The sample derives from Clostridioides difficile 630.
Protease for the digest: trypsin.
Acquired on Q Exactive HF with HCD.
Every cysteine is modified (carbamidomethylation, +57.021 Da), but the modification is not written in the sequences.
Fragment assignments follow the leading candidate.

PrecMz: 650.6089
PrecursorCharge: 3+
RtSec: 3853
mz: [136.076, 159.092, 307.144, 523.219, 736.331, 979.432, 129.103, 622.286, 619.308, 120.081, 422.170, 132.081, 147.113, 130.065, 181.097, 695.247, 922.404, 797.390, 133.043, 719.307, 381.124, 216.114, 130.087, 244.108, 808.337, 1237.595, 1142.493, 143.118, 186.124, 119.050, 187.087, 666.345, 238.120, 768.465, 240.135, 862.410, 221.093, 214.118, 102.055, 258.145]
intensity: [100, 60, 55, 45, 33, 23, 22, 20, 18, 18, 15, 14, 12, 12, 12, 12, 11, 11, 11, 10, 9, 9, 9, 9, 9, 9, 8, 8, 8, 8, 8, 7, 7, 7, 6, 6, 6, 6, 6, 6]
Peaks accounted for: 147.113 -> y1 +K | 307.144 -> y2 +C | 422.170 -> y3 +D | 523.219 -> y4 +T | 622.286 -> y5 +V | 736.331 -> y6 +N | 922.404 -> y7 +W | 979.432 -> y8 +G | 1142.493 -> y9 +Y | 221.093 -> b2 +YG | 381.124 -> b3 +C | 695.247 -> b6 +EQG | 808.337 -> b7 +L | 129.103 -> y1-H2O | 130.087 -> y1-NH3 | 719.307 -> y6-NH3 | 186.124 -> internal NV-CO | 214.118 -> internal NV | 216.114 -> internal GW-CO | 244.108 -> internal GW | 102.055 -> imm E | 133.043 -> imm C(cam) | 136.076 -> imm Y | 159.092 -> imm W
Best match: YGCEQGLYGWNVTDCK
Probability: 99%
Close rivals: -
Modified residues: only the fixed ones
Chemical formula: C84H120N22O28S2
Precursor mass error: -1.8 ppm
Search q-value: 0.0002
Source protein: Tetracycline resistance protein Tn5397 (tetM, Q188V1)
Position in protein: 483-498
Protein's organism: Clostridioides difficile
Observed mass: 1948.805 Da
Residues whose order the peaks leave open: Y1-G2, E4-G6